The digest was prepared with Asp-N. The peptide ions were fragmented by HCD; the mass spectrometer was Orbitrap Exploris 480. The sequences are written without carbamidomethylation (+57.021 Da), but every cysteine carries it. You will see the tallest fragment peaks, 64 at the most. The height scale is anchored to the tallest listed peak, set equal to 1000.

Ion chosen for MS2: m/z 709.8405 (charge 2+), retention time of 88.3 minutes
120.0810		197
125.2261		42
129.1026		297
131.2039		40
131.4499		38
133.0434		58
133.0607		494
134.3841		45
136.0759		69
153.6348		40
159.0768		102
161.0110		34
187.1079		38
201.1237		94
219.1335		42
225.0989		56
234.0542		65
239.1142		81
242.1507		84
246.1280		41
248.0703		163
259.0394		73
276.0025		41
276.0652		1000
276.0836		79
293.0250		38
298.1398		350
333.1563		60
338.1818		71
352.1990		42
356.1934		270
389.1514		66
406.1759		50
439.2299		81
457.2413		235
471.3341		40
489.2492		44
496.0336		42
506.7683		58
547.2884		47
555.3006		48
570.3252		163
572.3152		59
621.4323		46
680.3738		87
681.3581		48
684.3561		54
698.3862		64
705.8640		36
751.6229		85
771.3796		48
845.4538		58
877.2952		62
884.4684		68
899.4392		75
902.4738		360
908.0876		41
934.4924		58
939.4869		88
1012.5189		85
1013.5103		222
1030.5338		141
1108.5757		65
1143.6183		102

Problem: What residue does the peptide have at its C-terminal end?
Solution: Leucine or isoleucine, i.e. L/I.

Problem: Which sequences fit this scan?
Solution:
1. DCLQGFQLTHSL: almost certain

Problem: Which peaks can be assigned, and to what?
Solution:
120.0810	immonium F
133.0434	immonium C(cam)
201.1237	y2-H2O
219.1335	y2
225.0989	internal HS
239.1142	internal TH
242.1507	internal LQ
248.0703	a2
276.0652	b2
333.1563	internal QGF
338.1818	y3-H2O
352.1990	internal LTH
356.1934	y3
389.1514	b3
439.2299	y4-H2O
457.2413	y4
506.7683	y9-H2O 2+
570.3252	y5
572.3152	y10 2+
680.3738	y6-H2O
681.3581	y6-NH3
698.3862	y6
845.4538	y7
884.4684	y8-H2O
902.4738	y8
1012.5189	y9-H2O
1013.5103	y9-NH3
1030.5338	y9
1143.6183	y10